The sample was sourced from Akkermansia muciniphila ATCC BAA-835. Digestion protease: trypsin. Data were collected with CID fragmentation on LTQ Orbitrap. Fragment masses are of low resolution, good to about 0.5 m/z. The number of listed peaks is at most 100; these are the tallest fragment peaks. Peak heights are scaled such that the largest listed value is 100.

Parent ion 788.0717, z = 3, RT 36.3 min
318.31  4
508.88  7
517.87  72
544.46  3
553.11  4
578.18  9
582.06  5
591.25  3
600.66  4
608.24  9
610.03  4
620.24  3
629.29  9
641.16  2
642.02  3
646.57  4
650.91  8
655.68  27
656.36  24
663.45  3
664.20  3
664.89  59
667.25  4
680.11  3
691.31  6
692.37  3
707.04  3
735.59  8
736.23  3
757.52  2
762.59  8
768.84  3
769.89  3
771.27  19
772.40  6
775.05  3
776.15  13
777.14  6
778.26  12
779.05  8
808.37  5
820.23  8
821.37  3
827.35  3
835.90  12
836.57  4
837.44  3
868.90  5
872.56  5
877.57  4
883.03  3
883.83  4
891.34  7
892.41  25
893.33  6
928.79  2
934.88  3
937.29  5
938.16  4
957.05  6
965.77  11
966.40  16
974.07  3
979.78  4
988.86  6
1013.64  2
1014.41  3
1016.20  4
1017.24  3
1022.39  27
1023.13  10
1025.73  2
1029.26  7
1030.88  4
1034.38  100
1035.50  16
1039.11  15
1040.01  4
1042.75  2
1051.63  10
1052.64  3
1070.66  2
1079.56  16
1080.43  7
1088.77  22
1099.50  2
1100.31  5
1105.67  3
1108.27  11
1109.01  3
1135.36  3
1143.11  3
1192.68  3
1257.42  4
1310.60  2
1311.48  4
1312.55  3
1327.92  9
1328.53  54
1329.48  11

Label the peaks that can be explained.
y5 = 608.24, y7 = 808.37, y8 = 937.29, y9 = 1034.38, y9++ = 517.87, y13++ = 667.25, y21++ = 1051.63, b13 = 1257.42, b13++ = 629.29, b14 = 1328.53, b14++ = 664.89, b16++ = 778.26, b22++ = 1108.27, b14-H2O++ = 655.68, y8 isotope = 938.16, y9 isotope = 1035.50, b14 isotope = 1329.48

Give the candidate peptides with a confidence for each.
IFSASISHSVNGGAPETVNSLFK (99%)